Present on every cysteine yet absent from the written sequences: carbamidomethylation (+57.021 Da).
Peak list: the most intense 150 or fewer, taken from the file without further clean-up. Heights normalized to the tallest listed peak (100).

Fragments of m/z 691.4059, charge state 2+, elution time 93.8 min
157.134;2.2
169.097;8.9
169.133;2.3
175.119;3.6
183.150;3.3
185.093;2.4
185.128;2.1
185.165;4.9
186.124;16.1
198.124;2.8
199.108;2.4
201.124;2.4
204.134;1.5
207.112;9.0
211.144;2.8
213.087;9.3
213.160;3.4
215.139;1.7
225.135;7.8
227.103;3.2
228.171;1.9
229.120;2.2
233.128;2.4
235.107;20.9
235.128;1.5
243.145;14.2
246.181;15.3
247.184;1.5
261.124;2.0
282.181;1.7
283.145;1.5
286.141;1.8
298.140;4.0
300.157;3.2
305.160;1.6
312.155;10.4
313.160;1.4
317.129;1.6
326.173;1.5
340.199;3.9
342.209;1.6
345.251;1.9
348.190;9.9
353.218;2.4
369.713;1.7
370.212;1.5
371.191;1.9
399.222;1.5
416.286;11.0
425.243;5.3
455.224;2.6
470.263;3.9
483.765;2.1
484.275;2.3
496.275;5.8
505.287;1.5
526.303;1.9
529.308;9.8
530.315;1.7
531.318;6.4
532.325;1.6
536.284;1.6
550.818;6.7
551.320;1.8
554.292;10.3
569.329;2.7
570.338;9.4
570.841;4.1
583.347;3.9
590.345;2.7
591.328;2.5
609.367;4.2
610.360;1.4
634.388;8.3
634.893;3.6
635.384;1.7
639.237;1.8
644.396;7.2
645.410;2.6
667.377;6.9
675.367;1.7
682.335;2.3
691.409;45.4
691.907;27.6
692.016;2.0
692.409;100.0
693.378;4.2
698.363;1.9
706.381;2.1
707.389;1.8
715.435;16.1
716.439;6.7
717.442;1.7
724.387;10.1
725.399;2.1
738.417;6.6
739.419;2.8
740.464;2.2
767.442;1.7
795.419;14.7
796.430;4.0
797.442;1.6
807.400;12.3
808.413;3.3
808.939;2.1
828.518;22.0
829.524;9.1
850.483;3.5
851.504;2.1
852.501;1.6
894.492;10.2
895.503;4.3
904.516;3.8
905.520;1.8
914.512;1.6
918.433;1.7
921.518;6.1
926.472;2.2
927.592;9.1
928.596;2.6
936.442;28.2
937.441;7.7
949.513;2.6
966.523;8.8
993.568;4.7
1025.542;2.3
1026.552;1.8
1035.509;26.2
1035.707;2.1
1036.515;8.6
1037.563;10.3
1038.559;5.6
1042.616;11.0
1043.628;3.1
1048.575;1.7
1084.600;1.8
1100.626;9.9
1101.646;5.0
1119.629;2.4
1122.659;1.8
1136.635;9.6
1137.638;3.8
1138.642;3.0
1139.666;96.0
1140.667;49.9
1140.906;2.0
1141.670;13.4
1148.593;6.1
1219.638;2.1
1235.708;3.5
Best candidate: GGKPDVLALDAVVK - 99%
Molecular formula: C62H108N16O19; Precursor error: -0.3 ppm; Intensity explained: 56%; Backbone bonds with an ion: 12 of 13; Protein: Succinyl-CoA ligase beta subunit (sucC1, O67330); Residues: 200-213; Order not fixed by the main ion series: none
Labelled peaks: 1139.666 y11, 1140.667 y11 isotope, 691.409 precursor++, 691.907 precursor++ isotope, 828.518 y8, 715.435 y7, 186.124 internal-GK, 246.181 y2, 243.145 b3, 1141.670 y11 2nd isotope, 1042.616 y10, 416.286 y4, 312.155 internal-PDV, 1037.563 b11, 554.292 b6, 1136.635 b12, 570.338 y11++, 213.087 internal-PD, 927.592 y9, 829.524 y8 isotope, 966.523 b10, 634.388 y12++, 225.135 b3-H2O, 644.396 y6, 667.377 b7, 716.439 y7 isotope, 738.417 b8, 531.318 y5, 496.275 internal-PDVLA, 1038.559 b11 isotope, 425.243 internal-PDVL, 185.165 internal-VL-CO, 570.841 y11++ isotope, 340.199 b4, 1137.638 b12 isotope, 634.893 y12++ isotope, 1235.708 b13, 213.160 internal-VL, 300.157 internal-ALD, 1043.628 y10 isotope, 1138.642 b12 2nd isotope, 739.419 b8 isotope, 928.596 y9 isotope, 455.224 b5, 949.513 b10-NH3, 185.093 internal-PD-CO, 201.124 internal-LD-CO, 229.120 internal-LD, 157.134 internal-LA-CO, 185.128 internal-LA, 483.765 b10++, 851.504 b9, 526.303 a6, 371.191 internal-ALDA, 345.251 y3, 228.171 y2-H2O, 1122.659 y11-NH3, 286.141 internal-DAV, 717.442 y7 2nd isotope, 369.713 b8++, 536.284 b6-H2O, 532.325 y5 isotope, 852.501 b9 isotope, 247.184 y2 isotope, 370.212 b8++ isotope, 399.222 internal-DVLA, 313.160 internal-PDV isotope

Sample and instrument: Organism: Aquifex aeolicus. Recorded for this sample: strain: VF5; material: cells; medium: SME mineral medium with thiosulfate under H2/CO2; time: late exponential phase; extract: total protein extract (5% SDS), S-Trap digestion. The protein sample was treated with trypsin for digestion. Spectra were acquired by HCD fragmentation; the instrument was Q Exactive.